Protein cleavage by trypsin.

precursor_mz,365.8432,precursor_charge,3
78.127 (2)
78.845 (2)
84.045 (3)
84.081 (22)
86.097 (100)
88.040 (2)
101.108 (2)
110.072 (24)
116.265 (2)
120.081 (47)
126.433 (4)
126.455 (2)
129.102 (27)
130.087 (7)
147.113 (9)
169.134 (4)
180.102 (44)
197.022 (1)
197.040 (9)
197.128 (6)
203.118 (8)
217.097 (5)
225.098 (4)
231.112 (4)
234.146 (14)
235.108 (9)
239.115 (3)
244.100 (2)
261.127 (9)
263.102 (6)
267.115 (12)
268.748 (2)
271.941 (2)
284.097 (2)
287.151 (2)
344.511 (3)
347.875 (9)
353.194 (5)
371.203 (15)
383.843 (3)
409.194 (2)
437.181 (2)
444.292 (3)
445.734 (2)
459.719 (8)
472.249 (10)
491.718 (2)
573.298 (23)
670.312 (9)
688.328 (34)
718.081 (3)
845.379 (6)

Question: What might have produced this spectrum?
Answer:
  LM[Oxidation]FDTTHSK (confident, 99%)

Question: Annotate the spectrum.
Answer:
- 147.113: y1 +K
- 234.146: y2 +S
- 371.203: y3 +H
- 472.249: y4 +T
- 573.298: y5 +T
- 287.151: y5(2+)
- 688.328: y6 +D
- 491.718: y8(2+) +M[Oxidation]F
- 261.127: b2 +LM[Oxidation]
- 129.102: y1-H2O
- 130.087: y1-NH3
- 353.194: y3-H2O
- 670.312: y6-H2O
- 409.194: y7-H2O(2+)
- 459.719: y8-CH4SO(2+)
- 197.128: b2-CH4SO
- 344.511: precursor-CH4SO(3+)
- 225.098: internal HS
- 235.108: internal FD-CO
- 239.115: internal TH
- 263.102: internal FD
- 84.081: Imm-K-NH3
- 86.097: Imm-L/I
- 88.040: Imm-D
- 101.108: Imm-K
- 110.072: Imm-H
- 120.081: Imm-F

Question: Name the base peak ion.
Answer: The peak at m/z 86.097 is assigned to Imm-L/I, which represents the immonium ion of leucine or isoleucine.

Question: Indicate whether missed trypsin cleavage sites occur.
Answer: No missed cleavages.

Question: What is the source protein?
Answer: Translation initiation factor eIF2B subunit delta (SMACR_07037, A0A8S9A0Q3), residues 421 to 429.

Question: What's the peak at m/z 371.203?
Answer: The peak at m/z 371.203 belongs to y3, i.e. the last 3 residues (HSK), charge 1+.